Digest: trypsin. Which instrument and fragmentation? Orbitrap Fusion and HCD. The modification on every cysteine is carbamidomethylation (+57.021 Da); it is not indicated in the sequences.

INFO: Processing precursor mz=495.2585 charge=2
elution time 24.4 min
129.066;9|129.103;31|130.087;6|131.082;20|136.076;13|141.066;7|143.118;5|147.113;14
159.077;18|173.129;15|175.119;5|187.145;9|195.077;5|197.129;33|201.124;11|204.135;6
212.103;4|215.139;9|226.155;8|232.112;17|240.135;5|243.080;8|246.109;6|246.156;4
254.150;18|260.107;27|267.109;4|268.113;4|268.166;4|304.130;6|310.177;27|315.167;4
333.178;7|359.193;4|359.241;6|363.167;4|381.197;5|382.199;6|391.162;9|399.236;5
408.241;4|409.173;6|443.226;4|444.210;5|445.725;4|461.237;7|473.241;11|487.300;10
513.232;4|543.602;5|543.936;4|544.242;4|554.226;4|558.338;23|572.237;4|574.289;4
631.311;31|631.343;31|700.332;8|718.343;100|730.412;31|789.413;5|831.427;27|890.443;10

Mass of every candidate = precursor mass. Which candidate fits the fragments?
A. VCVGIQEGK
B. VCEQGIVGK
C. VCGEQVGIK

A fits best.

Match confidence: very high
Assigned peaks:
147.113,y1
204.135,y2
333.178,y3
461.237,y4
631.343,y6
730.412,y7
890.443,y8
445.725,y8++
260.107,b2
129.103,y1-H2O
130.087,y1-NH3
315.167,y3-H2O
443.226,y4-H2O
444.210,y4-NH3
232.112,a2
Another precursor seems to contribute: GTISGTYYK/2 at m/z 495.25, with b2 159.077, y2 310.177, b4 359.193, y3 473.241, y4 574.289, y5 631.311, y6 718.343, y7 831.427